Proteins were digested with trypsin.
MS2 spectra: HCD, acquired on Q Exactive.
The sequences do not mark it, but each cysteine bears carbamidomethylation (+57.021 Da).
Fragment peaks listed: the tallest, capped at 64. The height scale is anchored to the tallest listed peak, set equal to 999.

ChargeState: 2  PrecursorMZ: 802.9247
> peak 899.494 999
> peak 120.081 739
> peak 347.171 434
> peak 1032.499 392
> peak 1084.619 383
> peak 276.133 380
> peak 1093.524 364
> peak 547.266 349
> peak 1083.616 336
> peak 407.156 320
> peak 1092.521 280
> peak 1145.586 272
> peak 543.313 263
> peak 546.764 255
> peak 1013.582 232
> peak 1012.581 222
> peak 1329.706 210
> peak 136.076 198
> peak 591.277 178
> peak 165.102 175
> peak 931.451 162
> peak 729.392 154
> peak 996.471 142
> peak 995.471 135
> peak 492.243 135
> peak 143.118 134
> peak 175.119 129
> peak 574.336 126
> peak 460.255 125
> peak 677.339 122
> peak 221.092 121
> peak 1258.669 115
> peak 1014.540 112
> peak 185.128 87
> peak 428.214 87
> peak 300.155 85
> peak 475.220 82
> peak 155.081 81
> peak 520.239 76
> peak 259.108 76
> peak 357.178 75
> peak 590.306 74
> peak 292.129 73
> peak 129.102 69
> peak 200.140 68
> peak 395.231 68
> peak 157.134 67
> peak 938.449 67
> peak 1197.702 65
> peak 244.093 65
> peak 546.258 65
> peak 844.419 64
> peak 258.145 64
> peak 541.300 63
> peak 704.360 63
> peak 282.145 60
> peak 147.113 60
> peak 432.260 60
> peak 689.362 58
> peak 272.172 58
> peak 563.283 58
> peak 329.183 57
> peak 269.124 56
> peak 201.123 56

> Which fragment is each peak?
ion	m/z
immonium F	120.081
y1-H2O	129.102
y1	147.113
y2-H2O	258.145
b2-NH3	259.108
b2	276.133
int AVE-H2O	282.145
int AVE	300.155
b3	347.171
a4	432.260
b4	460.255
y5	543.313
y6	729.392
y7	844.419
y8	931.451
y9	1032.499
y10	1145.586
y11	1258.669

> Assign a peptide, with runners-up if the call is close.
FQALLTSDWPAVEK
Certainty: high, 90%
Looks chimeric with: YGADIALPLDQLSAR [z=2] - y1 175.119, b2 221.092, b3 292.129, b4 407.156, b5 520.239, b6 591.277, y6 689.362, b7 704.360, y8 899.494, y9 1012.581, y10 1083.616